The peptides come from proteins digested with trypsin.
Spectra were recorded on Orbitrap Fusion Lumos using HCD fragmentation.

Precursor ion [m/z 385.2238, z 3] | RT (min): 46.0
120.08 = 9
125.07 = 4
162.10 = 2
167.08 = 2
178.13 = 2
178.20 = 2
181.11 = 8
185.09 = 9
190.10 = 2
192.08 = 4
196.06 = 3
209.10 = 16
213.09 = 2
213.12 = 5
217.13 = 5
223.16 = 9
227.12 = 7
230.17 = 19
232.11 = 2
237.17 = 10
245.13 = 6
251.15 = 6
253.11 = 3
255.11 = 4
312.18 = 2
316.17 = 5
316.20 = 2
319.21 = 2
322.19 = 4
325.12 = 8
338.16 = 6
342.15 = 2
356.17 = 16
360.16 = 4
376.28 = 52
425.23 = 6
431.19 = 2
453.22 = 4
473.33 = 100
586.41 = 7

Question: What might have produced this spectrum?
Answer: DPFAHLPK[TMT6plex]
Match confidence: 0.99
Other candidates: none in contention

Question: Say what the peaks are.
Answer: 120.08 -> imm(F), 181.11 -> AH-CO internal, 185.09 -> a2, 209.10 -> AH internal, 213.09 -> b2, 217.13 -> PF-CO internal, 223.16 -> HL-CO internal, 230.17 -> whole tag, 237.17 -> y2++, 245.13 -> PF internal, 251.15 -> HL internal, 316.17 -> PFA internal, 322.19 -> AHL internal, 342.15 -> b3-H2O, 356.17 -> FAH internal, 360.16 -> b3, 376.28 -> y1, 431.19 -> b4, 453.22 -> PFAH internal, 473.33 -> y2, 586.41 -> y3

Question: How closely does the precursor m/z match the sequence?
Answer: Error +0.1 ppm vs. calculated m/z 385.2238.

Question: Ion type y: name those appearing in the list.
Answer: y1, y2 and y3.

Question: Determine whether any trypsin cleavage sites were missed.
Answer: Count: 0.

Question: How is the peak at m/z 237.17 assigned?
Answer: You are looking at y2++ at m/z 237.17, which corresponds to the last 2 residues (PK), charge 2+.